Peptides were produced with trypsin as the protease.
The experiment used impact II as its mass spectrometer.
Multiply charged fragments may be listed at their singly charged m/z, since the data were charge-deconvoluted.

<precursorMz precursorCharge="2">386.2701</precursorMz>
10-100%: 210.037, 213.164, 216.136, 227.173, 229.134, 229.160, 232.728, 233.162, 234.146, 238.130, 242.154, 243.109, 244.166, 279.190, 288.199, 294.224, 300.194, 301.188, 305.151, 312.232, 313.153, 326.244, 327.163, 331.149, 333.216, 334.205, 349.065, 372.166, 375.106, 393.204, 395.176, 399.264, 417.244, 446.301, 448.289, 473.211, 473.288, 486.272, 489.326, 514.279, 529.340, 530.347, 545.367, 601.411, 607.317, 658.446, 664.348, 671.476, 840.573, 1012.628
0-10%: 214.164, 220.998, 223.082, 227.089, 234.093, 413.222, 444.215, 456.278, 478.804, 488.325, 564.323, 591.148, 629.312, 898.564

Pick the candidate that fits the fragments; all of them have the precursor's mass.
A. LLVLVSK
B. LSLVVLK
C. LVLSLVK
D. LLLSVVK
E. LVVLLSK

A fits best. Matched b and y ions by option: 7 for A, 1 for B, 3 for C, 3 for D and 3 for E.

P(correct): 0.95
Ions assigned:
- y2, 234.146
- y3, 333.216
- y4, 446.301
- y5, 545.367
- y6, 658.446
- b2, 227.173
- b3, 326.244
- y2-H2O, 216.136
- internal LVS, 300.194
- internal VLVS, 399.264